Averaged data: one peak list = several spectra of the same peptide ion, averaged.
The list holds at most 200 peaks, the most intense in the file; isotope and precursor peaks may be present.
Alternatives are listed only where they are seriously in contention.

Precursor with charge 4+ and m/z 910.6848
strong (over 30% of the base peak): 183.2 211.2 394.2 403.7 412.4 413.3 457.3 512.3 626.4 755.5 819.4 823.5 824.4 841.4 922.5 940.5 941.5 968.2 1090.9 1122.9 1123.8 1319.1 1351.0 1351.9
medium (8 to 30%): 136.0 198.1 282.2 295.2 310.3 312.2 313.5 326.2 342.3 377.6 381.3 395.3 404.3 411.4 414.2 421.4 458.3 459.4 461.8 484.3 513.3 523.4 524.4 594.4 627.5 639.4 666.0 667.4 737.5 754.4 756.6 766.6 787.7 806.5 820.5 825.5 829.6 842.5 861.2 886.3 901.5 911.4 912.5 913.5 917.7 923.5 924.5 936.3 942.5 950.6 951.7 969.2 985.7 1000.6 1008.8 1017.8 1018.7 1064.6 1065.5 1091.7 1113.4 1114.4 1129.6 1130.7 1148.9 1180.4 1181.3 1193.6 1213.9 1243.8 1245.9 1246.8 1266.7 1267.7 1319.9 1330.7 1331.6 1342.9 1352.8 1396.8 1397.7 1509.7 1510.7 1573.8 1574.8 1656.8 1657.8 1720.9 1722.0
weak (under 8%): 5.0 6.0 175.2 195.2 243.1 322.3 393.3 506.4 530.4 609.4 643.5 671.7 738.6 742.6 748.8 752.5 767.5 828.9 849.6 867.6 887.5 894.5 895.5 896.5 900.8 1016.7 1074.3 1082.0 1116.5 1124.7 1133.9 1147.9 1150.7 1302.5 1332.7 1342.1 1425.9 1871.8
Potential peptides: {"HGSMVNQSVPLMDPIVTLFGSVHENMPQAGGSM[+15.9949]R": 0.99}
Modified residues: oxidation on M33; Molecular formula: C154H247N45O49S4; Theoretical neutral mass: 3638.7102 Da; Backbone bonds with an ion: 26 of 33; Order taken from the database: H1-G2, M4-V5, G20-V22, P27-Q28, G30-S32
Assignments: 175.2 = y1 | 322.3 = y2 | 523.4 = y5 | 594.4 = y6 | 819.4 = y8 | 950.6 = y9 | 1064.6 = y10 | 1193.6 = y11 | 1330.7 = y12 | 666.0 = y12 2+ | 1573.8 = y15 | 1720.9 = y16 | 917.7 = y17 2+ | 968.2 = y18 2+ | 1017.8 = y19 2+ | 1074.3 = y20 2+ | 1122.9 = y21 2+ | 748.8 = y21 3+ | 1180.4 = y22 2+ | 1245.9 = y23 2+ | 1302.5 = y24 2+ | 1351.0 = y25 2+ | 900.8 = y25 3+ | 195.2 = b2 | 282.2 = b3 | 512.3 = b5 | 626.4 = b6 | 754.4 = b7 | 841.4 = b8 | 421.4 = b8 2+ | 940.5 = b9 | 1150.7 = b11 | 1396.8 = b13 | 609.4 = b6-NH3 | 823.5 = b8-H2O | 922.5 = b9-H2O | 484.3 = a5 | 513.3 = b5 M+1 | 627.5 = b6 M+1 | 820.5 = y8 M+1 | 824.4 = b8-H2O M+1 | 842.5 = b8 M+1 | 923.5 = b9-H2O M+1 | 941.5 = b9 M+1 | 1065.5 = y10 M+1 | 1331.6 = y12 M+1 | 1397.7 = b13 M+1 | 1574.8 = y15 M+1 | 1722.0 = y16 M+1

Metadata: The biological material was derived from Zea mays. How were the ions fragmented? By HCD. Fragment tolerance: 0.5 m/z.